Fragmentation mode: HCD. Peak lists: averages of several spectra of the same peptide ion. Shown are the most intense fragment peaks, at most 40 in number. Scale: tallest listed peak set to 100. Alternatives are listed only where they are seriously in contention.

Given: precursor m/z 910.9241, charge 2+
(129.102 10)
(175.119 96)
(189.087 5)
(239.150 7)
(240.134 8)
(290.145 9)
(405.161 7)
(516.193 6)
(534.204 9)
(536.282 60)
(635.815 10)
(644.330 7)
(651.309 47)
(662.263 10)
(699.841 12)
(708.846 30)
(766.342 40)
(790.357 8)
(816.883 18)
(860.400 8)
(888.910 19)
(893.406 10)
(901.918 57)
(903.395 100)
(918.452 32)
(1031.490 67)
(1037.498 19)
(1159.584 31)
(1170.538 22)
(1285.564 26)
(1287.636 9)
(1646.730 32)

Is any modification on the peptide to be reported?
No modification to report.

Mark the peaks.
175.119  y1 +R
536.282  y4 +FVD
651.309  y5 +D
766.342  y6 +D
903.395  y7 +H
1031.490  y8 +K
1159.584  y9 +K
1287.636  y10 +Q
644.330  y10++
708.846  y11++ +E
816.883  y13++ +TD
860.400  y14++ +S
189.087  b2 +TS
405.161  b4 +TD
534.204  b5 +E
662.263  b6 +Q
790.357  b7 +K
918.452  b8 +K
1170.538  b10 +HD
1285.564  b11 +D
1646.730  b14 +FVD
635.815  y10-NH3++
699.841  y11-H2O++
516.193  b5-H2O
1037.498  b9-H2O
901.918  parent-H2O++

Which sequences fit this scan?
1) TSTDEQKKHDDFVDR	0.99

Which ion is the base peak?
The ion y7 accounts for m/z 903.395: the last 7 residues (HDDFVDR), charge 1+.

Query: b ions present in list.
b2, b4, b5, b6, b7, b8, b10, b11 and b14.

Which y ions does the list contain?
y1, y4, y5, y6, y7, y8, y9, y10, y11, y13 and y14.

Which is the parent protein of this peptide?
Serine/threonine kinase YeaG (yeaG, P0ACY3), residues 605 to 619.